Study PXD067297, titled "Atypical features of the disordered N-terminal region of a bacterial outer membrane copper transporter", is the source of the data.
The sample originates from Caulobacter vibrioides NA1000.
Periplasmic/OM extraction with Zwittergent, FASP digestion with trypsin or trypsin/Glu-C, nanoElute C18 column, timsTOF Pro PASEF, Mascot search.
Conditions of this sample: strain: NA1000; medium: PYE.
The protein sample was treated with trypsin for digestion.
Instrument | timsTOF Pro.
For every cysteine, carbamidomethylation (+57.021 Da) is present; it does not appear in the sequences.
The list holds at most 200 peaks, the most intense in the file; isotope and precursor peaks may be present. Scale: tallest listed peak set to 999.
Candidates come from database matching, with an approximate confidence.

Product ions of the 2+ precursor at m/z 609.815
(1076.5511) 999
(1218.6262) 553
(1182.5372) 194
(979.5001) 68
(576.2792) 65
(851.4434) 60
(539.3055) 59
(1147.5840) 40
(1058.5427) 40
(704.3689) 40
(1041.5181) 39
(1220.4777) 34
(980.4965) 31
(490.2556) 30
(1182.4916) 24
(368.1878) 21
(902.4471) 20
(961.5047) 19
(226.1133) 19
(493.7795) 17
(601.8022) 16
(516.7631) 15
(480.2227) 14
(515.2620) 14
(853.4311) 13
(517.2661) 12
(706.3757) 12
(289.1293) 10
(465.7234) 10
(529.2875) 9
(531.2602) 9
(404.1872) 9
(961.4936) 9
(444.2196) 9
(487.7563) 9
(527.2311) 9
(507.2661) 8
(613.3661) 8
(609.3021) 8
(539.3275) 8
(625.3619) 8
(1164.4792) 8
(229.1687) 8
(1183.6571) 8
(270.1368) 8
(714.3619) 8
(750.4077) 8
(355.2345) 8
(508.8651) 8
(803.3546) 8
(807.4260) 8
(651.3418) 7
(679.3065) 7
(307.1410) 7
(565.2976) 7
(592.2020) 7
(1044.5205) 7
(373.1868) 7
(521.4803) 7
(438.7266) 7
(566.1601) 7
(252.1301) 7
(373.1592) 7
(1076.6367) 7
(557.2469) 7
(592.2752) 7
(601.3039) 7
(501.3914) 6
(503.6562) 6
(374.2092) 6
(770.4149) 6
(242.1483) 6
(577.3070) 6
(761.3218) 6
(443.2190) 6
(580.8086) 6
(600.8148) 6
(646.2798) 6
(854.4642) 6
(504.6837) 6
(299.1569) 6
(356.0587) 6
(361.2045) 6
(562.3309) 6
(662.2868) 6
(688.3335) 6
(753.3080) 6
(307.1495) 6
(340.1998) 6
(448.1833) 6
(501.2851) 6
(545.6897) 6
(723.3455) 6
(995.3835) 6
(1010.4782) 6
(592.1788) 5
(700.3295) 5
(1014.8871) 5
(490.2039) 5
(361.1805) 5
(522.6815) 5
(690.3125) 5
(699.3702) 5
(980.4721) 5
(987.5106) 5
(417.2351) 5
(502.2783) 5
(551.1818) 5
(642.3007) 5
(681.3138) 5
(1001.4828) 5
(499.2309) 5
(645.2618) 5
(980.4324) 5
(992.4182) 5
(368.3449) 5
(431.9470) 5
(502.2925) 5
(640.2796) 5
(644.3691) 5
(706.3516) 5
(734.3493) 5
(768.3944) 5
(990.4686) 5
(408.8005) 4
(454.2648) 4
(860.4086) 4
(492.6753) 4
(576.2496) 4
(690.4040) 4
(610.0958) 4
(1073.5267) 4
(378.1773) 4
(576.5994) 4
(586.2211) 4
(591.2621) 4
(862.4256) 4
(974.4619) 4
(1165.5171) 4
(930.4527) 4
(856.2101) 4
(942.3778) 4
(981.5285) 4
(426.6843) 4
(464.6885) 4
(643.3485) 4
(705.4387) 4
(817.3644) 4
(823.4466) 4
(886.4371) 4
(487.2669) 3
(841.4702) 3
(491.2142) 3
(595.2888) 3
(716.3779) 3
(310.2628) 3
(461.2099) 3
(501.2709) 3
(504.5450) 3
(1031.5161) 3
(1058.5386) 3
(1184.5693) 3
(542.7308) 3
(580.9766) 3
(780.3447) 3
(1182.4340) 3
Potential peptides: {"AAPQFKPTACK": "confident"}
Mods: only the fixed ones
Formula: C54H87N15O15S
Calculated monoisotopic mass: 1217.6227 Da
Matched intensity: 64%
Protein: Proline iminopeptidase (CCNA_00357, A0A0H3C4C7)
Protein positions: 26-36
Specificity: one end was not made by the enzyme
Residues the ladder does not order: P7-T8, C10-K11
Identified fragments:
* 307.14 = y2+
* 378.18 = y3+
* 576.28 = y5+
* 704.37 = y6+
* 851.44 = y7+
* 979.50 = y8+
* 490.26 = y8++
* 1076.55 = y9+
* 1147.58 = y10+
* 368.19 = b4+
* 515.26 = b5+
* 643.35 = b6+
* 841.47 = b8+
* 289.13 = y2-H2O+
* 461.21 = y4-H2O+
* 961.50 = y8-H2O+
* 1058.54 = y9-H2O+
* 565.30 = y10-H2O++
* 823.45 = b8-H2O+
* 340.20 = a4+
* 487.27 = a5+
* 600.81 = precursor-H2O++
* 601.30 = precursor-NH3++
* 1218.63 = precursor+
* 373.19 = int(PQF)
* 444.22 = int(APQF)
* 980.50 = y8+ M+1